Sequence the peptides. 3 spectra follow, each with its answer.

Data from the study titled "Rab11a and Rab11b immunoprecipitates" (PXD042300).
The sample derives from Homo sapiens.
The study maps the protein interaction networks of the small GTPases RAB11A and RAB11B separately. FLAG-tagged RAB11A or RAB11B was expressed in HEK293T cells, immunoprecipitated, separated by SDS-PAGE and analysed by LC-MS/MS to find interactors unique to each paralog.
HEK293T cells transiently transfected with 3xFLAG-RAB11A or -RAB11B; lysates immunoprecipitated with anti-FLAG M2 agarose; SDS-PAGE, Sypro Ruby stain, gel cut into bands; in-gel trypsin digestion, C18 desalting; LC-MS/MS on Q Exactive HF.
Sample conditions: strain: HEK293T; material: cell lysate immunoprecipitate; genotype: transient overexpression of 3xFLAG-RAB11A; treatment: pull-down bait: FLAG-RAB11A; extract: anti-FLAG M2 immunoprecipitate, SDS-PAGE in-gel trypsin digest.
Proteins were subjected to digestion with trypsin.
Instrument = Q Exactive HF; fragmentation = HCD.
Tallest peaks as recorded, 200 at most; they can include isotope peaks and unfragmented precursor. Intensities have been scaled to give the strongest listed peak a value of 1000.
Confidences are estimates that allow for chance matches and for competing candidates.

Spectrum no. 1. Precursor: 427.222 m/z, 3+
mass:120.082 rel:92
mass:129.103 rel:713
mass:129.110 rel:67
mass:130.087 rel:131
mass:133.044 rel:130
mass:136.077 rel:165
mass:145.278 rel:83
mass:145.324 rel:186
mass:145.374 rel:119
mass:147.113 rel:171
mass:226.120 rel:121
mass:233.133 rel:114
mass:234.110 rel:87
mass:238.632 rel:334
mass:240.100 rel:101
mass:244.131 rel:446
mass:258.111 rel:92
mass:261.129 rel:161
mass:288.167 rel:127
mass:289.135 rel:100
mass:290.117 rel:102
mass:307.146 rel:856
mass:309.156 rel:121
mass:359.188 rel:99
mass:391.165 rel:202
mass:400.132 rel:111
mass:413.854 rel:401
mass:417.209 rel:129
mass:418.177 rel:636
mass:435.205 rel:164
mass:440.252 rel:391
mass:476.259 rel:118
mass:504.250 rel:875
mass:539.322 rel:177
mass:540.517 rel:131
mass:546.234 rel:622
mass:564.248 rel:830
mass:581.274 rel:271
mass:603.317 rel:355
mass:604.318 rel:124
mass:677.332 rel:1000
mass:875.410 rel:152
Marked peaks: 677.332: y5, 504.250: b4, 307.146: y2, 564.248: y4, 129.103: y1-H2O, 418.177: y3-NH3, 546.234: y4-H2O, 244.131: b2, 440.252: b4-CH4SO, 603.317: b5, 391.165: b3, 539.322: b5-CH4SO, 147.113: y1, 435.205: y3, 261.129: internal M(ox)L, 130.087: y1-NH3, 133.044: imm(C(cam)), 604.318: b5 13C, 226.120: b2-H2O, 476.259: a4, 233.133: internal M(ox)L-CO, 290.117: y2-NH3, 240.100: internal EQ-H2O, 289.135: y2-H2O, 258.111: internal EQ
Peptide matches:
1. DKM(ox)LVIEQC(cam)K (almost certain)
PTMs: oxidation on M3 and carbamidomethylation on C9
Theoretical neutral mass: 1278.6312 Da
Backbone bonds with an ion: 8 of 9
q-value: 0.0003

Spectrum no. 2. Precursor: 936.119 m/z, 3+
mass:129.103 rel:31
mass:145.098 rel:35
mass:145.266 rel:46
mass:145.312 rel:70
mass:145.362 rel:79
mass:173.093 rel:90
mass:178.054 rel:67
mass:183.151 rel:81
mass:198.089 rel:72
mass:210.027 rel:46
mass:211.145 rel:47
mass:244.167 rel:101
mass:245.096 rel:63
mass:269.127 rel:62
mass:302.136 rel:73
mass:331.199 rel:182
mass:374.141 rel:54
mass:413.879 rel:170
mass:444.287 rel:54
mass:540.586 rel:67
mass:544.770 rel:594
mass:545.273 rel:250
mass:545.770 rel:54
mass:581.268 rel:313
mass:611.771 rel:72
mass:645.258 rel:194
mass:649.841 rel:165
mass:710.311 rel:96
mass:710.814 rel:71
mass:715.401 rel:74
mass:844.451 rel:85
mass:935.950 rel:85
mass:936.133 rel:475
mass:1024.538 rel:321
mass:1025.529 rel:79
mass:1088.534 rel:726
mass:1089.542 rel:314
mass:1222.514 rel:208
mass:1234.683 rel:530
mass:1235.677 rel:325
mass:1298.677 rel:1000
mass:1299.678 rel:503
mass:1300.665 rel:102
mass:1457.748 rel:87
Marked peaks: 1298.677: y12, 1088.534: y10, 544.770: y10++, 1234.683: y12-CH4SO, 1299.678: y12 13C, 1235.677: y12-CH4SO 13C, 1024.538: y10-CH4SO, 1089.542: y10 13C, 545.273: y10++ 13C, 645.258: internal PM(ox)EGVD, 331.199: y3, 649.841: y12++, 244.167: y2, 710.311: b14-H2O++, 173.093: b2, 844.451: y8, 183.151: internal PL-CO, 715.401: y7, 302.136: b3, 611.771: b12++, 710.814: b14-H2O++ 13C, 245.096: internal PM(ox), 444.287: y4, 545.770: y10++ 13C2, 374.141: internal PM(ox)E, 211.145: internal PL, 145.098: a2, 129.103: y1-H2O
Peptide matches:
1. TAEEM(ox)KATESGAQSAPLPM(ox)EGVDISPK (highly likely)
PTMs: oxidation on M5 and oxidation on M19
Theoretical neutral mass: 2805.3048 Da
Backbone bonds with an ion: 10 of 26
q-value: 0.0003

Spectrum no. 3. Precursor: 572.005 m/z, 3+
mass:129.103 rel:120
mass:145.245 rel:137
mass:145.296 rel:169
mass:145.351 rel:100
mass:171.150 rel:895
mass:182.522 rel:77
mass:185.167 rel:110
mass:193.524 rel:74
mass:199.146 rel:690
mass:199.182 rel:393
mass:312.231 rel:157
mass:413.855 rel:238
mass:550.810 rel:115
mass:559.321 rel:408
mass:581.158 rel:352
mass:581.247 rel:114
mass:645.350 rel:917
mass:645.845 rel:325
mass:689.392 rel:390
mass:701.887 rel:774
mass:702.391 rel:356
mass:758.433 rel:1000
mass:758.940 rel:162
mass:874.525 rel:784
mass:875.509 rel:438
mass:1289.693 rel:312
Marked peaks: 758.433: y15++, 645.350: y13++, 171.150: a2, 874.525: y8, 701.887: y14++, 199.146: b2, 559.321: y11++, 689.392: y6, 702.391: y14++ 13C, 645.845: y13++ 13C, 1289.693: y13, 758.940: y15++ 13C, 312.231: b3, 550.810: y11-NH3++
Peptide matches:
1. VVLIGDSGVGKSNLLSR (highly likely)
PTMs: none
Theoretical neutral mass: 1712.9785 Da
Backbone bonds with an ion: 6 of 16
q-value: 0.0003